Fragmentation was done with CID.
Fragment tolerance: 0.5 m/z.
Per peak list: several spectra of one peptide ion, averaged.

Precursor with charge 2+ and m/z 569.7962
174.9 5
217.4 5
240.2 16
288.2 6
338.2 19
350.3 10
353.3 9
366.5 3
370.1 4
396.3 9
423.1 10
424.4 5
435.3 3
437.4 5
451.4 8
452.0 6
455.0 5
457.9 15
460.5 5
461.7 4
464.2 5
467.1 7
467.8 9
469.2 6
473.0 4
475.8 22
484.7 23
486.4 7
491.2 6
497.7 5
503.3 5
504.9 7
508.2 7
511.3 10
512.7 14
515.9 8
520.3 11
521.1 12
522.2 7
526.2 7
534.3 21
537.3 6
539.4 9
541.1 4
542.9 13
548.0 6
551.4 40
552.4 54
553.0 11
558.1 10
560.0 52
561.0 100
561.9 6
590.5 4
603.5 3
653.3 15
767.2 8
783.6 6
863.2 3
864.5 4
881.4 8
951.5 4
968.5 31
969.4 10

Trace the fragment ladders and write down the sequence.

Precursor (2+) at m/z 569.7962: neutral mass 1137.578 Da.

With water plus a proton (19.018) as the starting point, the y ladder from the C-terminus reads:
y2 338.2: +319.2 = possibly R + Y
y3 451.4: +113.2 = L/I
y4 552.4: +101.0 = T
y5 653.3: +100.9 = T
y6 767.2: +113.9 = N
y7 881.4: +114.2 = N
y8 968.5: +87.1 = S
Last y -> MH+ (whole peptide): 170.1 = possibly A + V, or G + L/I

From these steps alone: <170.1>SNNTTL<319.2>. I and L are not distinguished.

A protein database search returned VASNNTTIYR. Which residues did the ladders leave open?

The gap of 170.1 is VA, calculated 170.106.
The gap of 319.2 is YR, calculated 319.164.
Calculated mass 1137.578 Da; observed 1137.578 Da.

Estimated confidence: near certain, 99%
Peak annotations: 240.2: b3-H2O, 338.2: y2, 451.4: y3, 469.2: b5-NH3, 484.7: y8++, 486.4: b5, 520.3: y9++, 534.3: y4-H2O, 552.4: y4, 561.0: parent-H2O++, 653.3: y5, 767.2: y6, 864.5: y7-NH3, 881.4: y7, 951.5: y8-NH3, 968.5: y8, 969.4: y8 M+1